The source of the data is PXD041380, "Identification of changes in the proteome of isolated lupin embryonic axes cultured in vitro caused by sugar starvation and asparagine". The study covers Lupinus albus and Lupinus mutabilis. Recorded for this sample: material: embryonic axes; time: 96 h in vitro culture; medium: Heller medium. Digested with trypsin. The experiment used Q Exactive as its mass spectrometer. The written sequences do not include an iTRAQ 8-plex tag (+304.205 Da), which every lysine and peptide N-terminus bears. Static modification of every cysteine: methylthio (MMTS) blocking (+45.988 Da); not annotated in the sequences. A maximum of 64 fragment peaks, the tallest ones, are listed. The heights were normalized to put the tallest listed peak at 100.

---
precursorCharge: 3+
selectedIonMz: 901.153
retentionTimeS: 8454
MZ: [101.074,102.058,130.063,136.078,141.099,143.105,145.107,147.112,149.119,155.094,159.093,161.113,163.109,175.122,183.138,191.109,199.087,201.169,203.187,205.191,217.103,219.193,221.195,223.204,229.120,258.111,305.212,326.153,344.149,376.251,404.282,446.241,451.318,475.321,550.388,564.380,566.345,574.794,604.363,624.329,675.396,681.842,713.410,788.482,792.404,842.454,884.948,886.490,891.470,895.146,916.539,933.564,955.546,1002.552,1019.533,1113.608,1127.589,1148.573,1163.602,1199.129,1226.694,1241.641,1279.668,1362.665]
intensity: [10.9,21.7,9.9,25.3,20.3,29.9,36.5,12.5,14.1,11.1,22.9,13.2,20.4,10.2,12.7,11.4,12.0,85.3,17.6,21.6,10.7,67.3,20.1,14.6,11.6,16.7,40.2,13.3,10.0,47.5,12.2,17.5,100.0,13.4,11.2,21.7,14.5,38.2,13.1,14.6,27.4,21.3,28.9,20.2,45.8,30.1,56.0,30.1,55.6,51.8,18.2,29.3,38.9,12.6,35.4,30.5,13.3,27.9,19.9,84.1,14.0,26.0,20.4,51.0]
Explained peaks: 451.32 [y1 +K], 566.35 [y2 +D], 713.41 [y3 +F], 842.45 [y4 +E], 955.55 [y5 +I], 1113.61 [y7 +SA], 1226.69 [y8 +I], 792.40 [b5], 891.47 [b6 +V], 1019.53 [b7 +Q], 1148.57 [b8 +E], 1362.67 [b10 +VD], 895.15 [precursor-H2O+++], 258.11 [internal AGE], 305.21 [tag ion]
Call: TAGEEVQEVDIISAIEFDK (confidence 0.99)
PTMs: only the fixed ones; Matched intensity: 34%; Source protein: Serine/threonine-protein phosphatase 2A 55 kDa regulatory subunit B (Lalb_Chr01g0013351, A0A6A4R399); Observed mass: 2700.437 Da; Residues the ladder does not order: T1-E5, V9-D10, S13-A14